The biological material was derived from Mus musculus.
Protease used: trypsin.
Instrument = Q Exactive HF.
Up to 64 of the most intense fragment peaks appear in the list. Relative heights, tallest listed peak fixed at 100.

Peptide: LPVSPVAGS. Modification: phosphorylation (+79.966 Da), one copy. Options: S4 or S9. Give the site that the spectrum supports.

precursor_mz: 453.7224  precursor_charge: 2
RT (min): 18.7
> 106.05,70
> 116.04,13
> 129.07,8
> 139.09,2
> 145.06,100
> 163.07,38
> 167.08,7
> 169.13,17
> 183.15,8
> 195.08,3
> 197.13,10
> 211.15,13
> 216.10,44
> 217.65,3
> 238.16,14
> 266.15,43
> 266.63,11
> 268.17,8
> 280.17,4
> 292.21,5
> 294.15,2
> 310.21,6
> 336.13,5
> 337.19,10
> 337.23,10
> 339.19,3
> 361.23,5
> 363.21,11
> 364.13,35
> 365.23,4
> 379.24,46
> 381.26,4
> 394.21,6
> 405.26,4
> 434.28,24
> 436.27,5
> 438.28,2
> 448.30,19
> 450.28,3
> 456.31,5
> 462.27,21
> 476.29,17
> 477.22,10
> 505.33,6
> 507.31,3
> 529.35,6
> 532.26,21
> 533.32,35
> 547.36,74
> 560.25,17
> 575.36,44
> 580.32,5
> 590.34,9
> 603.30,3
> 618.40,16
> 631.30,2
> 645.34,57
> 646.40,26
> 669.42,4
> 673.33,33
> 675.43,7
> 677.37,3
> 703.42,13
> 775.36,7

The site that agrees with y1 at 106.05, y2 at 163.07 and b6 at 673.33 is S4 and not S9. The modification is assigned to S4: LPVS(ph)PVAGS.

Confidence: 99%
Fragment ions: y1 106.05; y2 163.07; b2 211.15; b3 310.21; b6 673.33; y2-H2O 145.06; y3-H2O 216.10; b3-H2O 292.21; b4-H3PO4 379.24; b5-H3PO4 476.29; b6-H3PO4 575.36; b7-H3PO4 646.40; b8-H3PO4 703.42; a2 183.15; a6 645.34; int PVA 268.17; int PVS(ph) 364.13; int PVS(ph)PV 560.25